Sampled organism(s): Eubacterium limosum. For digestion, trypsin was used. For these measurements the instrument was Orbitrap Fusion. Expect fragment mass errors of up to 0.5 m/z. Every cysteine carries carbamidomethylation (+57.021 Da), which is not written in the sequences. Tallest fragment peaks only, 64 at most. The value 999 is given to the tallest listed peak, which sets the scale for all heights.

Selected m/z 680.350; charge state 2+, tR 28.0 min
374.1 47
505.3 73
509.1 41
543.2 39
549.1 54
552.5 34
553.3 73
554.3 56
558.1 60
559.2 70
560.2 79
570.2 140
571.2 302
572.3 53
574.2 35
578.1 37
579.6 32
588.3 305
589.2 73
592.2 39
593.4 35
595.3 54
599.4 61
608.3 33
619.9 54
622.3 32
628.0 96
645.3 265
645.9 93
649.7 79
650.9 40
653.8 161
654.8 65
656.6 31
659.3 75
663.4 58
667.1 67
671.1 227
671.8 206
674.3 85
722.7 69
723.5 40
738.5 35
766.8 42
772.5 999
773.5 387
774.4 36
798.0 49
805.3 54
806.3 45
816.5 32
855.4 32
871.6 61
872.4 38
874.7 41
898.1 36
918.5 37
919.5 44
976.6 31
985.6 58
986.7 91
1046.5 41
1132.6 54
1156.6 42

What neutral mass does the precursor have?
First m/z − 1.00728, then × 2: 1358.685 Da.

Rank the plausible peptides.
SGTENVPGIMGLGK
Match confidence: confident, 99%
Also possible: nothing close

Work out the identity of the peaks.
505.3 (y5) | 570.2 (b6-H2O) | 571.2 (b6-NH3) | 572.3 (b6-NH3 isotope) | 588.3 (b6) | 589.2 (b6 isotope) | 628.0 (y13-H2O++) | 671.1 (prec-H2O++) | 772.5 (y8) | 773.5 (y8 isotope) | 855.4 (b9) | 871.6 (y9) | 872.4 (y9 isotope) | 985.6 (y10) | 1156.6 (b12)

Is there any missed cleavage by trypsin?
None were missed.

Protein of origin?
cysteine desulfurase (PTZ04_11895, A0ABT5UPT0), residues 239 to 252 (other genes whose proteins hold it: 2).